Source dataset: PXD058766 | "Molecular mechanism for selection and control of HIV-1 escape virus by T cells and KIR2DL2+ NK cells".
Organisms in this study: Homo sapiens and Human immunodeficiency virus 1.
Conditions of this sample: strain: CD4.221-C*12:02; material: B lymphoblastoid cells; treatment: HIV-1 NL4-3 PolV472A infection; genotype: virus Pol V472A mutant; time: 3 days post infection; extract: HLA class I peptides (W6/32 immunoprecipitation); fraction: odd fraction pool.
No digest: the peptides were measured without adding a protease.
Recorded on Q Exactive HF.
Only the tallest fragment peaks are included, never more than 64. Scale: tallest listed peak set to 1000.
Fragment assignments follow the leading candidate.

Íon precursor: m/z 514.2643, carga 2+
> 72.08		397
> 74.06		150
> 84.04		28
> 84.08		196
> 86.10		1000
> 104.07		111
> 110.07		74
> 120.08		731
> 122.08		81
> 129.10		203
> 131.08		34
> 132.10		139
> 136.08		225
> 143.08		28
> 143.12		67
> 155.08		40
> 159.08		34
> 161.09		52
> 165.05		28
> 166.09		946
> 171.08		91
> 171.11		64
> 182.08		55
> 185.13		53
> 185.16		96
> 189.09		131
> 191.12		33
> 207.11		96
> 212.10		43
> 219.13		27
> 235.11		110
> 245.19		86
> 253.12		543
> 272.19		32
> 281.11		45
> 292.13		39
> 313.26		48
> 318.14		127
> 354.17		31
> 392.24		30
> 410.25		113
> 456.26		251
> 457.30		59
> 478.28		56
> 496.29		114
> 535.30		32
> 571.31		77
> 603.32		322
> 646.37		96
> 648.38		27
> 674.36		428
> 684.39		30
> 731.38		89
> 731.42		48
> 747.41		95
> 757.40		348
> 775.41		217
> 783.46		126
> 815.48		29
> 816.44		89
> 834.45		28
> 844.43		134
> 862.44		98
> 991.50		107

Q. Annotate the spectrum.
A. immonium T 74.06; immonium L/I 86.10; immonium F 120.08; internal TS-CO 161.09; y1 166.09; internal TS-H2O 171.08; internal AL 185.13; internal TS 189.09; y2-H2O 235.11; y2 253.12; y3 354.17; b4 456.26; b5 603.32; a6 646.37; b6 674.36; a7 747.41; b7-H2O 757.40; b7 775.41; a8 834.45; b8-H2O 844.43; b8 862.44

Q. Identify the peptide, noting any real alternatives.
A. RALDFATSF (prob. 99%)

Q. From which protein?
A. Dynein axonemal heavy chain 9 (DNAH9, Q9NYC9, Homo sapiens), residues 3882 to 3890.

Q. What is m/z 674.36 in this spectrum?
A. m/z 674.36 is assigned as b6, that is, the first 6 residues (RALDFA), charge 1+.

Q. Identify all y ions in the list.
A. y1, y2 and y3.

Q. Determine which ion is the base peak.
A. The peak at m/z 86.10 belongs to immonium L/I, i.e. the immonium ion of leucine or isoleucine.